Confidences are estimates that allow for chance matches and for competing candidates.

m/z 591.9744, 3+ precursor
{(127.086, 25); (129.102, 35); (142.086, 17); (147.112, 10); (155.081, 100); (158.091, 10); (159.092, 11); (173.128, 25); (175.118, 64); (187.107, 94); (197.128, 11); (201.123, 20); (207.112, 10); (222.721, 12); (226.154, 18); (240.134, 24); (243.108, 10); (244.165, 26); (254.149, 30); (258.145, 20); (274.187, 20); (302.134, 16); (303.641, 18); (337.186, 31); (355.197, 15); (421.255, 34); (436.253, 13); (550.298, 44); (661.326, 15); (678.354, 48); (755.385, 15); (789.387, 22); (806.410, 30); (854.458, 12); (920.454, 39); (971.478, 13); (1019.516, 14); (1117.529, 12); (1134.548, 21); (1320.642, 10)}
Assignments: 175.12 y1 +R | 274.19 y2 +V | 421.26 y3 +F | 550.30 y4 +E | 678.35 y5 +Q | 806.41 y6 +Q | 920.45 y7 +N | 1019.52 y8 +V | 1134.55 y9 +D | 1320.64 y10 +K[Carboxymethyl] | 155.08 b2 +PG | 254.15 b3 +V | 355.20 b4 +T | 755.39 b7 +VK[Carboxymethyl]D | 854.46 b8 +V | 158.09 y1-NH3 | 661.33 y5-NH3 | 789.39 y6-NH3 | 1117.53 y9-NH3 | 337.19 b4-H2O | 436.25 b5-H2O | 127.09 a2 | 226.15 a3 | 173.13 internal VT-CO | 201.12 internal VT | 240.13 internal GVT-H2O | 243.11 internal NQ | 258.15 internal GVT | 302.13 internal K[Carboxymethyl]D
Call: PGVTVK[Carboxymethyl]DVNQQEFVR (confidence 0.75)

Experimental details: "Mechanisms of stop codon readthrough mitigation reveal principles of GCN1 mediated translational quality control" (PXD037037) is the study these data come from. Organisms in this study: Caenorhabditis elegans and Homo sapiens. Digestion of the proteins employed trypsin. The instrument in this experiment was Q Exactive HF; ions were fragmented by HCD.